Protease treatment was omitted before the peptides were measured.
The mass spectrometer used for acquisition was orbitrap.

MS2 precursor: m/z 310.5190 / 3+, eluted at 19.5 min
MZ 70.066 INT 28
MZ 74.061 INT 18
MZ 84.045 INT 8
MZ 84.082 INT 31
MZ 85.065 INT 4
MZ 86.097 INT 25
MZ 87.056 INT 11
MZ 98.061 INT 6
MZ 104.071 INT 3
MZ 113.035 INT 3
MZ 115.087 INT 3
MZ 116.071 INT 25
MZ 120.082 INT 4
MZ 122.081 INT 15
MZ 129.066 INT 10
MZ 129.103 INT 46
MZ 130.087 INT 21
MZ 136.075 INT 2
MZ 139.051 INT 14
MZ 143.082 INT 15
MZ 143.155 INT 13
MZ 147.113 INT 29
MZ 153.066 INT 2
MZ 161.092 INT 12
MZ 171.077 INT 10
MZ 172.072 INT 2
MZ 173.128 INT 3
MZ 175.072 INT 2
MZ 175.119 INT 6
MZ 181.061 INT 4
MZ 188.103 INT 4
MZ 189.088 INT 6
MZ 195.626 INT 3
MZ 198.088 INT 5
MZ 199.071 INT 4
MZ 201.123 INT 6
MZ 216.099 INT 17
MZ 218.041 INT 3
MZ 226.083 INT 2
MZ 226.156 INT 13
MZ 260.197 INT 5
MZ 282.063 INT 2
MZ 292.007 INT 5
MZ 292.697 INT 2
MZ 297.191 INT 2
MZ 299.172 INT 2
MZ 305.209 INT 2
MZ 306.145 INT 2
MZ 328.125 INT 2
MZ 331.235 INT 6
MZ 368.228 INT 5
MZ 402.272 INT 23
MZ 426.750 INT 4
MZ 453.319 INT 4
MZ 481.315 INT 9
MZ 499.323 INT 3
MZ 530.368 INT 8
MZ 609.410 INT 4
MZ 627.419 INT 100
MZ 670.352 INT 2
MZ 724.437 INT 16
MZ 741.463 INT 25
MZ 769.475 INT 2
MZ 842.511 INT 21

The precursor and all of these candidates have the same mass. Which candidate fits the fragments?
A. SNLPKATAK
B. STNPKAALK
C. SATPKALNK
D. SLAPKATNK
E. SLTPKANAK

The answer is B. The b and y ion matches total 3 for A, 11 for B, 3 for C, 4 for D and 4 for E.

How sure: 0.99
Fragment assignments: 627.419 (y6); 129.103 (y1-H2O); 84.082 (immonium K-NH3); 147.113 (y1); 70.066 (immonium P); 86.097 (immonium L/I); 741.463 (y7); 402.272 (y4); 842.511 (y8); 130.087 (y1-NH3); 74.061 (y1 2+); 216.099 (int TN); 724.437 (y7-NH3); 143.082 (int AA); 226.156 (int PK); 161.092 (a2); 87.056 (immonium N); 171.077 (b2-H2O); 481.315 (int PKAAL); 530.368 (y5); 331.235 (y3); 189.088 (b2); 198.088 (int TN-H2O); 368.228 (int PKAA); 260.197 (y2); 188.103 (int TN-CO); 115.087 (int AA-CO); 670.352 (b7); 297.191 (int PKA)